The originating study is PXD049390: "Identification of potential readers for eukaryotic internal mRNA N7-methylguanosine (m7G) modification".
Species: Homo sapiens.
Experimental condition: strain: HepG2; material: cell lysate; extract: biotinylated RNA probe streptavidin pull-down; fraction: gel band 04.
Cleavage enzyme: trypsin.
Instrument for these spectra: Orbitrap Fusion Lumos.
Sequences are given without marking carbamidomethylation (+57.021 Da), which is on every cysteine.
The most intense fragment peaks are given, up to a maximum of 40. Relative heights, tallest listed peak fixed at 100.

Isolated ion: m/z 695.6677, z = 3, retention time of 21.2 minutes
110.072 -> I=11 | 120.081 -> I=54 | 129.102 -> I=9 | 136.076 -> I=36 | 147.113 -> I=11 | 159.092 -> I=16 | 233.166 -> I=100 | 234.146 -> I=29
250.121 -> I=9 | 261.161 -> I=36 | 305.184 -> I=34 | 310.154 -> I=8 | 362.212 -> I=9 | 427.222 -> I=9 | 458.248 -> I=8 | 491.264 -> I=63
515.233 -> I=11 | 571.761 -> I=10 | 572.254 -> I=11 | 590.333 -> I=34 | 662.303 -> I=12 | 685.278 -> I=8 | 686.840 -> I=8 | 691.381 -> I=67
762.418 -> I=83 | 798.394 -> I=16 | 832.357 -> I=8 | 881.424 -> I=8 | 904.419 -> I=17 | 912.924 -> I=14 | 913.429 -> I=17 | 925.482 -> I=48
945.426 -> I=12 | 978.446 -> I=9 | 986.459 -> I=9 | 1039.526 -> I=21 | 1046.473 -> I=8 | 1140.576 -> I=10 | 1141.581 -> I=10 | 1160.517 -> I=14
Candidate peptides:
  LFTAHNNM(ox)TNYATVWASK - 99%
Mods: oxidation on M8 | Theoretical neutral mass: 2083.9786 Da | Bonds covered: 14 of 17 | Protein match: ATP-dependent RNA helicase A (DHX9, Q08211) | Position in protein: 738-755 | Observed mass: 2083.981 Da | Residues the ladder does not order: A4-N7
Assignments: a2 = 233.17 | y7 = 762.42 | y6 = 691.38 | y4 = 491.26 | Imm-F = 120.08 | y8 = 925.48 | Imm-Y = 136.08 | b2 = 261.16 | y3 = 305.18 | y5 = 590.33 | y2 = 234.15 | y9 = 1039.53 | y16-NH3²⁺ = 904.42 | y16²⁺+i = 913.43 | Imm-W = 159.09 | b7 = 798.39 | b10 = 1160.52 | y16²⁺ = 912.92 | b11²⁺ = 662.30 | b8 = 945.43 | Imm-H = 110.07 | b9-NH3²⁺ = 515.23 | b10-NH3²⁺ = 572.25 | y1 = 147.11 | b10-H2O²⁺ = 571.76 | y10+i = 1141.58 | y10 = 1140.58 | y17²⁺ = 986.46 | y1-H2O = 129.10 | b3 = 362.21 | int TAH = 310.15 | b9 = 1046.47